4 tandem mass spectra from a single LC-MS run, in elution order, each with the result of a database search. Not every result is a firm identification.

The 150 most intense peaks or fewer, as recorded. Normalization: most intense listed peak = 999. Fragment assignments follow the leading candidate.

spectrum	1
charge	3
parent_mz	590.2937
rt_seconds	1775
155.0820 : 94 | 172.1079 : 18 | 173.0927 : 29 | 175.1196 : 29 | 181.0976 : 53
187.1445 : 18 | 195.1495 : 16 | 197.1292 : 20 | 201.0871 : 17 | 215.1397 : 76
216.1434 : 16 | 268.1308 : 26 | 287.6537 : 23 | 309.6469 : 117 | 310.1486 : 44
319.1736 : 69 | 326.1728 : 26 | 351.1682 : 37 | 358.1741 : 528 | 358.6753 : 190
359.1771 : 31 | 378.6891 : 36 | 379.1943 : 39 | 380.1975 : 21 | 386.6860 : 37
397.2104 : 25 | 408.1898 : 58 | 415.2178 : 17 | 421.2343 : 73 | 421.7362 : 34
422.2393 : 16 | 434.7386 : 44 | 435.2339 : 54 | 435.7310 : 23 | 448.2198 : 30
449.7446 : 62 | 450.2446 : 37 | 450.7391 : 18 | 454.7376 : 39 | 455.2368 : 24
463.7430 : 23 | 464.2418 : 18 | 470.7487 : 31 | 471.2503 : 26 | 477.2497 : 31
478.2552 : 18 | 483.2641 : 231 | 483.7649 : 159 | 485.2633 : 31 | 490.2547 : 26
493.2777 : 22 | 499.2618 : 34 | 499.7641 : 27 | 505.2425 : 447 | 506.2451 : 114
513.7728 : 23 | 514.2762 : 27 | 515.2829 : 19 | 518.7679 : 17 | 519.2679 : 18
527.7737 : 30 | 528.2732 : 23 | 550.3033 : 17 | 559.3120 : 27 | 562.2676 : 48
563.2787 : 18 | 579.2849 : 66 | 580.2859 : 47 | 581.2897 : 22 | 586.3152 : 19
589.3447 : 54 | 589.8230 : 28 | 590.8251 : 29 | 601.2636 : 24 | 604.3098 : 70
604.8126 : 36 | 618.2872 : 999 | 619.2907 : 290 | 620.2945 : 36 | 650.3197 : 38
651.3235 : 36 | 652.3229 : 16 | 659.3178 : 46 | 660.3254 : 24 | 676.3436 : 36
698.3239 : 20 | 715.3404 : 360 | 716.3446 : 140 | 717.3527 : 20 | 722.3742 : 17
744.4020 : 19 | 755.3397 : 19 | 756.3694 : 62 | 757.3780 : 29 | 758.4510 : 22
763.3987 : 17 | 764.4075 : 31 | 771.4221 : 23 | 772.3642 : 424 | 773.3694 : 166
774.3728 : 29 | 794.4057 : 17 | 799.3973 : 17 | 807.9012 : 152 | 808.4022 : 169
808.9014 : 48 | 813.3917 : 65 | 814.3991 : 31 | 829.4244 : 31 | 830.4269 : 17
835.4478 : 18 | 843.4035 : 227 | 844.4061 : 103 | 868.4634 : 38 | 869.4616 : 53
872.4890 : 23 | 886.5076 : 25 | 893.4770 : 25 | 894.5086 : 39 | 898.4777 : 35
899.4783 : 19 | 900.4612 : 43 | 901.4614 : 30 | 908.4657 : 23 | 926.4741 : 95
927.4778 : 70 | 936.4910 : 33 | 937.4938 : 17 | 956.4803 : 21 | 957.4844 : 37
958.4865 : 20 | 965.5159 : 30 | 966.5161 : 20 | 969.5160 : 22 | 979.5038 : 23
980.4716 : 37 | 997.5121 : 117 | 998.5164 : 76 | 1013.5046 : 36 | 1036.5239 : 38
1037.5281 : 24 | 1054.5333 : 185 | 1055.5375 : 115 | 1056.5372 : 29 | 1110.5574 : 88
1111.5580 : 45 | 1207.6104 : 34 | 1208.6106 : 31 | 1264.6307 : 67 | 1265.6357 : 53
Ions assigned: nothing assigned
Candidates, best first: unidentified

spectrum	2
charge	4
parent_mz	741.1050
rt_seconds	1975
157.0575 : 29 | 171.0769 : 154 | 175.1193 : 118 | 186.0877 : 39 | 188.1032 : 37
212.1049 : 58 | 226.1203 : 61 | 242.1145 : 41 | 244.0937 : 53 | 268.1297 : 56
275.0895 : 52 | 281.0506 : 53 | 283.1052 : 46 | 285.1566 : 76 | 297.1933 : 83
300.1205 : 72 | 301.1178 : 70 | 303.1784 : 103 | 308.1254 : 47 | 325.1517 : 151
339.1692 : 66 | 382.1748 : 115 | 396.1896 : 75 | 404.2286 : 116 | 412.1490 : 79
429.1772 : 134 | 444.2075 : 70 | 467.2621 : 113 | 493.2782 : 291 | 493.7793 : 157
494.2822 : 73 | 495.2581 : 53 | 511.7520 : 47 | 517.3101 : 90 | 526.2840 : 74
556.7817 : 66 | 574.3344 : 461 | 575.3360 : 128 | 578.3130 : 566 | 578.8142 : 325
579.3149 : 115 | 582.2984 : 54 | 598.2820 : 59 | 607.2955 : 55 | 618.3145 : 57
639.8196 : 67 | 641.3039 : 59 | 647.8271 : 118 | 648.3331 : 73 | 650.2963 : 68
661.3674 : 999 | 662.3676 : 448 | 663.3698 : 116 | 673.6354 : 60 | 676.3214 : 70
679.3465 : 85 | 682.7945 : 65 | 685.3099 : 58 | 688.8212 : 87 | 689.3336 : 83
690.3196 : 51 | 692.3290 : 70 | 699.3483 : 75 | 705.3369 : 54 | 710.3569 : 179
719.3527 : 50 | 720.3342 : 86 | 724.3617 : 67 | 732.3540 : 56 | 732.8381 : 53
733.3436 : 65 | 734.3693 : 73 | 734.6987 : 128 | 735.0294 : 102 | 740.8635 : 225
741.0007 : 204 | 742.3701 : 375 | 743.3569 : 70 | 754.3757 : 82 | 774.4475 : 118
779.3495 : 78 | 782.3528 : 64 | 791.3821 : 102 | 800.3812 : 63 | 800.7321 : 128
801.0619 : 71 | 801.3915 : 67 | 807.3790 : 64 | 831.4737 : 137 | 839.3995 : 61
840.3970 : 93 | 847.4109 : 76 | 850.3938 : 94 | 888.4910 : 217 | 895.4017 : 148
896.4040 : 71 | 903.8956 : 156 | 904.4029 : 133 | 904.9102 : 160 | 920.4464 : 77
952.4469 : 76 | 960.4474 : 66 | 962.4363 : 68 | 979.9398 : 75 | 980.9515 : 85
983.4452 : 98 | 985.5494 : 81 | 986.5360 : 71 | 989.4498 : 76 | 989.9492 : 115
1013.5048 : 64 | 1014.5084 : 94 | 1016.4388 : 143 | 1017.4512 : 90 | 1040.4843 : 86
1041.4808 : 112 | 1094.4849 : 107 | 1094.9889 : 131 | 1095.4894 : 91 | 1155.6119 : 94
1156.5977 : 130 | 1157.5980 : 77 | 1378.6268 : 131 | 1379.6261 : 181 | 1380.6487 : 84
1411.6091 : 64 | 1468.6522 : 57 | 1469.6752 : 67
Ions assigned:
* 661.3674 = y7
* 578.3130 = y13++
* 574.3344 = y6
* 662.3676 = y7 iso1
* 578.8142 = y13++ iso1
* 493.2782 = y11++
* 888.4910 = y10
* 904.9102 = b20++ iso2
* 493.7793 = y11++ iso1
* 903.8956 = b20++
* 171.0769 = internal P[Oxidation]G
* 325.1517 = internal GPP[Oxidation]G
* 895.4017 = b10-H2O
* 831.4737 = y9
* 429.1772 = b5
* 904.4029 = b20++ iso1
* 1094.9889 = b25++ iso1
* 575.3360 = y6 iso1
* 774.4475 = y8
* 175.1193 = y1
* 663.3698 = y7 iso2
* 404.2286 = y4
* 579.3149 = y13++ iso2
* 382.1748 = internal P[Oxidation]GPGG
* 1094.4849 = b25++
* 303.1784 = y3
* 1155.6119 = y13
* 1095.4894 = b25++ iso2
* 517.3101 = y5
* 985.5494 = y11
* 412.1490 = b5-NH3
* 396.1896 = internal P[Oxidation]QGP
* 979.9398 = b22-H2O++
* 494.2822 = y11++ iso2
* 300.1205 = internal P[Oxidation]GE
* 896.4040 = b10-H2O iso1
* 301.1178 = b4
* 339.1692 = internal PP[Oxidation]GA
* 1411.6091 = b15
* 212.1049 = internal GPG
* 1468.6522 = b16
* 268.1297 = internal GPP[Oxidation]
* 244.0937 = b3
* 495.2581 = internal P[Oxidation]GPGGI
* 283.1052 = b4-H2O
* 242.1145 = internal QP[Oxidation]
* 186.0877 = internal GQ
Candidates, best first:
1. GDAGQP[Oxidation]GEKGSP[Oxidation]GP[Oxidation]QGPP[Oxidation]GAP[Oxidation]GPGGISGITGAR	55%
2. GDAGQP[Oxidation]GEKGSP[Oxidation]GPQGP[Oxidation]P[Oxidation]GAP[Oxidation]GPGGISGITGAR	15%
3. other	30%
Positional isomers that this scan does not fully resolve.

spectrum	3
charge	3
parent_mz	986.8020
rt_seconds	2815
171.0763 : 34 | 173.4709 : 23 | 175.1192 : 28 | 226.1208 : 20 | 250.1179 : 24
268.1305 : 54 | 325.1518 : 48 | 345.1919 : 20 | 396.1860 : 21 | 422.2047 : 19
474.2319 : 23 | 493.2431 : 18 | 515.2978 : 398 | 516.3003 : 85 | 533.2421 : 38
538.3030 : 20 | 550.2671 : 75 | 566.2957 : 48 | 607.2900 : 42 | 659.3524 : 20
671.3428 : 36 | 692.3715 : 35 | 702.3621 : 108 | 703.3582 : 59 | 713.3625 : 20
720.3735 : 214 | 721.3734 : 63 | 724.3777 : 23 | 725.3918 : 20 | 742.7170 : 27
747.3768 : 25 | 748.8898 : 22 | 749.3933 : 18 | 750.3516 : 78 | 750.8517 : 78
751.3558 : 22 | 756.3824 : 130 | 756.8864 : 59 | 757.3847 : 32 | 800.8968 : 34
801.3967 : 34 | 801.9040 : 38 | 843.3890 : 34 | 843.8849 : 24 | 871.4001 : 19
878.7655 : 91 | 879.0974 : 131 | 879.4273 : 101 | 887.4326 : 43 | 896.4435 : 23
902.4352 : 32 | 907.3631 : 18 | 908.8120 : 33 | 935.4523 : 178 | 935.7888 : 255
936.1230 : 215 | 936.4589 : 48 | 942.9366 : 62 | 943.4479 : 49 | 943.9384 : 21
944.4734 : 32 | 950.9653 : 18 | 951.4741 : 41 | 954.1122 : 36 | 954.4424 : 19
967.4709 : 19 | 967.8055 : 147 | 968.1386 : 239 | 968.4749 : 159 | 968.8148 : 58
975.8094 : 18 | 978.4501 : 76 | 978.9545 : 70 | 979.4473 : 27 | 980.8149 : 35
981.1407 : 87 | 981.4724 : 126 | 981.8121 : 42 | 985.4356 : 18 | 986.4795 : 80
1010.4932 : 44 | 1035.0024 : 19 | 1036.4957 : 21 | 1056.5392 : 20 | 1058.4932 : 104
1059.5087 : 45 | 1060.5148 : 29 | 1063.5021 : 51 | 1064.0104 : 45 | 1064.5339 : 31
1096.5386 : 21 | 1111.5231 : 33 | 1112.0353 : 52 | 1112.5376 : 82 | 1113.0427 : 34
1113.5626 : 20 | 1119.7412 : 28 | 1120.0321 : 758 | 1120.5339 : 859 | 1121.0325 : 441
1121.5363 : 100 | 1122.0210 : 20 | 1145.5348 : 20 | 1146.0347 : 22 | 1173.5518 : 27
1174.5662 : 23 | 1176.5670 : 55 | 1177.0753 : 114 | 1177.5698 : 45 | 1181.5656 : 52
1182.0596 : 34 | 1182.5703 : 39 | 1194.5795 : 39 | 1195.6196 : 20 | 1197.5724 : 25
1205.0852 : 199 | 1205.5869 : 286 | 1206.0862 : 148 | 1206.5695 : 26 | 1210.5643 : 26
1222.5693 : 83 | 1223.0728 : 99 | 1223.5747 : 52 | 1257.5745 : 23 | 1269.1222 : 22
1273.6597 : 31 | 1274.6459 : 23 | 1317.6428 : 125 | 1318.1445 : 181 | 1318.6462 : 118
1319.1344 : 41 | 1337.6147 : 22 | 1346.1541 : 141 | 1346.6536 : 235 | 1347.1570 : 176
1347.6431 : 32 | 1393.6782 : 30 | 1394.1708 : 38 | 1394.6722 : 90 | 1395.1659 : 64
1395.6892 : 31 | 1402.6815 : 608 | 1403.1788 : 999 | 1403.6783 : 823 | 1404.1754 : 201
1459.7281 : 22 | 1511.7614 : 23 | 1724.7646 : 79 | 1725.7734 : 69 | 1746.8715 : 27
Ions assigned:
* 1403.1788 = y30++ iso1
* 1120.5339 = y24++ iso1
* 1403.6783 = y30++ iso2
* 1120.0321 = y24++
* 1402.6815 = y30++
* 1121.0325 = y24++ iso2
* 515.2978 = y5
* 1205.5869 = y26++ iso1
* 935.7888 = y30+++ iso1
* 968.1386 = y31+++ iso1
* 1346.6536 = y29++ iso1
* 936.1230 = y30+++ iso2
* 720.3735 = b8
* 1404.1754 = y30++ iso3
* 1205.0852 = y26++
* 1318.1445 = y28++ iso1
* 935.4523 = y30+++
* 1347.1570 = y29++ iso2
* 968.4749 = y31+++ iso2
* 1206.0862 = y26++ iso2
* 967.8055 = y31+++
* 1346.1541 = y29++
* 756.3824 = y8-H2O
* 981.4724 = prec-NH3+++ iso1
* 1317.6428 = y28++
* 1318.6462 = y28++ iso2
* 1177.0753 = y25++ iso1
* 702.3621 = b8-H2O
* 1058.4932 = y11
* 1121.5363 = y24++ iso3
* 1223.0728 = b27++ iso1
* 1394.6722 = y30-H2O++ iso2
* 981.1407 = prec-NH3+++
* 516.3003 = y5 iso1
* 1222.5693 = b27++
* 1112.5376 = b25-H2O++
* 750.3516 = y15++
* 750.8517 = y15++ iso1
* 978.4501 = y21++
* 550.2671 = b6
* 978.9545 = y21++ iso1
* 1395.1659 = y30-H2O++ iso3
* 721.3734 = b8 iso1
* 942.9366 = y20++
* 968.8148 = y31+++ iso3
* 1176.5670 = y25++
* 268.1305 = b3
* 1223.5747 = b27++ iso2
* 1063.5021 = y23++
* 325.1518 = b4
* 936.4589 = y30+++ iso3
* 566.2957 = internal P[Oxidation]GPQGL
* 1064.0104 = y23++ iso1
* 1177.5698 = y25++ iso2
* 887.4326 = y9
* 981.8121 = prec-NH3+++ iso2
* 607.2900 = b7
* 1394.1708 = y30-H2O++ iso1
* 533.2421 = b6-NH3
* 980.8149 = prec-H2O+++
* 171.0763 = internal P[Oxidation]G
* 1113.0427 = b25-H2O++ iso1
* 843.3890 = y17++
* 1111.5231 = y24-NH3++
* 757.3847 = y8-H2O iso1
* 1273.6597 = b15
* 1393.6782 = y30-H2O++
* 175.1192 = y1
* 979.4473 = y21++ iso2
* 843.8849 = y17++ iso1
* 250.1179 = b3-H2O
* 1459.7281 = b17
* 751.3558 = y15++ iso2
* 1337.6147 = y29-NH3++
* 1269.1222 = y27++
* 1036.4957 = b23++
* 226.1208 = internal PQ
* 345.1919 = y3
* 1056.5392 = b12-H2O
* 1113.5626 = b13-H2O
* 1035.0024 = y22++
* 422.2047 = b5
* 493.2431 = internal PP[Oxidation]GPQ
* 950.9653 = b21++
Candidates, best first:
1. GPP[Oxidation]GPQGLP[Oxidation]GLAGAAGEP[Oxidation]GRDGNP[Oxidation]GSDGLP[Oxidation]GR	65%
2. GP[Oxidation]PGPQGLP[Oxidation]GLAGAAGEP[Oxidation]GRDGNP[Oxidation]GSDGLP[Oxidation]GR	10%
3. other	25%
Positional isomers that this scan does not fully resolve.

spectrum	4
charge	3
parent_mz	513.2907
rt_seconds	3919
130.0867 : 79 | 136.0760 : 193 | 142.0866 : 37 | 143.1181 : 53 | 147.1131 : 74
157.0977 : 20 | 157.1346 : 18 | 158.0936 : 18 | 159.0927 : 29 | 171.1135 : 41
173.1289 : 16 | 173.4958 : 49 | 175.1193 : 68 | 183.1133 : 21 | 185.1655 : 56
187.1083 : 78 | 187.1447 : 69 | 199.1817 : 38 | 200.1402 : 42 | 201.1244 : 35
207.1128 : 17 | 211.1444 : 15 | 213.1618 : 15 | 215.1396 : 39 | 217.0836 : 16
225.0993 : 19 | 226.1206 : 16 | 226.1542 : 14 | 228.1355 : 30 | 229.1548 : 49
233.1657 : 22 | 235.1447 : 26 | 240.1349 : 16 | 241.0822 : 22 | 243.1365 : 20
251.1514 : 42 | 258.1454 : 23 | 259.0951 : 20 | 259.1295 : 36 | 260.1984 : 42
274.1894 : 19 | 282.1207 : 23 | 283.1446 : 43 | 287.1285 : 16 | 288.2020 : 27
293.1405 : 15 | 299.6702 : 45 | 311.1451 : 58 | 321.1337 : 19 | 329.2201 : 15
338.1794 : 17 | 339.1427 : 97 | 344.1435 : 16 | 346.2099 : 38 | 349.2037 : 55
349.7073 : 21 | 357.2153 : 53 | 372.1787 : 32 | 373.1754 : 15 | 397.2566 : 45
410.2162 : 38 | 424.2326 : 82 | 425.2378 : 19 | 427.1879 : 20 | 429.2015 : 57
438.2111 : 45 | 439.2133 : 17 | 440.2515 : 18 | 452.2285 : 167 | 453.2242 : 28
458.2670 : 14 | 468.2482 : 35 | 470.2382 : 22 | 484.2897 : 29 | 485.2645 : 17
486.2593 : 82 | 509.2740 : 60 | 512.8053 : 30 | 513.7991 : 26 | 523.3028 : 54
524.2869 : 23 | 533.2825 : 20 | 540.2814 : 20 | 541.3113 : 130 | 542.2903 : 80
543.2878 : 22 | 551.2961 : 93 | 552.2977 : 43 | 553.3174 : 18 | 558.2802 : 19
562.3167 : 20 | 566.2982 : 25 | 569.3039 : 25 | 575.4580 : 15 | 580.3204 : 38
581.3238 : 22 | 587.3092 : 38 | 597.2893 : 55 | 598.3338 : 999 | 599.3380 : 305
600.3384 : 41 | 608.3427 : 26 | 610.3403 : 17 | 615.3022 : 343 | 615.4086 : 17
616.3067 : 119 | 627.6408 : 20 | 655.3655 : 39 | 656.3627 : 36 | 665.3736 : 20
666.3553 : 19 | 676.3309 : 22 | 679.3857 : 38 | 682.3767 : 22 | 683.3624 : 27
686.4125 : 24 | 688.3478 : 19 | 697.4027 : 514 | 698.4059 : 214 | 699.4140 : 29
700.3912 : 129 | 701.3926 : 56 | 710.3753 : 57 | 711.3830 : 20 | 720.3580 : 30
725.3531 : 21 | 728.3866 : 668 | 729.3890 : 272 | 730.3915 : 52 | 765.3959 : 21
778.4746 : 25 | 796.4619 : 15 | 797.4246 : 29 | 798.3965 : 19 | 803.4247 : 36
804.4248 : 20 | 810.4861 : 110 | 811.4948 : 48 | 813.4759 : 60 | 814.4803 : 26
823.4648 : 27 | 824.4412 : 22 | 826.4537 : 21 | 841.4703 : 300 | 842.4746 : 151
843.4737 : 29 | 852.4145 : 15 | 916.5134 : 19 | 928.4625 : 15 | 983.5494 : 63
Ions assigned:
* 598.3338 = y6
* 728.3866 = b6
* 697.4027 = y7
* 615.3022 = b5
* 599.3380 = y6 iso1
* 841.4703 = b7
* 729.3890 = b6 iso1
* 698.4059 = y7 iso1
* 842.4746 = b7 iso1
* 541.3113 = y5
* 700.3912 = a6
* 616.3067 = b5 iso1
* 810.4861 = y8
* 339.1427 = internal GGSH
* 486.2593 = b4
* 130.0867 = y1-NH3
* 147.1131 = y1
* 813.4759 = a7
* 710.3753 = b6-H2O
* 429.2015 = internal GLEE
* 701.3926 = a6 iso1
* 185.1655 = internal LV-CO
* 349.2037 = y7++
* 597.2893 = b5-H2O
* 523.3028 = y5-H2O
* 143.1181 = internal GL-CO
* 357.2153 = b3
* 730.3915 = b6 iso2
* 811.4948 = y8 iso1
* 299.6702 = y6++
* 397.2566 = y3
* 260.1984 = y2
* 251.1514 = internal HL
* 171.1135 = internal GL
* 600.3384 = y6 iso2
* 215.1396 = internal LE-CO
* 580.3204 = y6-H2O
* 587.3092 = a5
* 679.3857 = y7-H2O
* 468.2482 = b4-H2O
* 372.1787 = internal LEE
* 843.4737 = b7 iso2
* 699.4140 = y7 iso2
* 484.2897 = y4
* 823.4648 = b7-H2O
* 814.4803 = a7 iso1
* 524.2869 = y5-NH3
* 282.1207 = internal GSH
* 824.4412 = b7-NH3
* 581.3238 = y6-H2O iso1
* 241.0822 = internal EE-H2O
* 349.7073 = y7++ iso1
* 711.3830 = b6-H2O iso1
* 243.1365 = internal LE
* 157.0977 = internal VG
* 259.0951 = internal EE
* 225.0993 = internal SH
* 485.2645 = internal LEEL
* 226.1206 = b2-H2O
* 329.2201 = a3
* 213.1618 = internal LV
Candidates, best first:
1. K[Carboxymethyl]GLEELLVGGSHLK	75%
2. other	25%

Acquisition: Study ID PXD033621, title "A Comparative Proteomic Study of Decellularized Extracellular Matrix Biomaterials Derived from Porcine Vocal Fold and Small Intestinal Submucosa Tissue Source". This sample is of Sus scrofa origin. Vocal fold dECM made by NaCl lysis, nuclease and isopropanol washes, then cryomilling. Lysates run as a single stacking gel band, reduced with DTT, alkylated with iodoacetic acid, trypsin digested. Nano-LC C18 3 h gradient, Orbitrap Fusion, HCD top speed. Sample conditions: material: vocal fold; treatment: decellularized. Digestion protease: trypsin. The instrument was Orbitrap Fusion.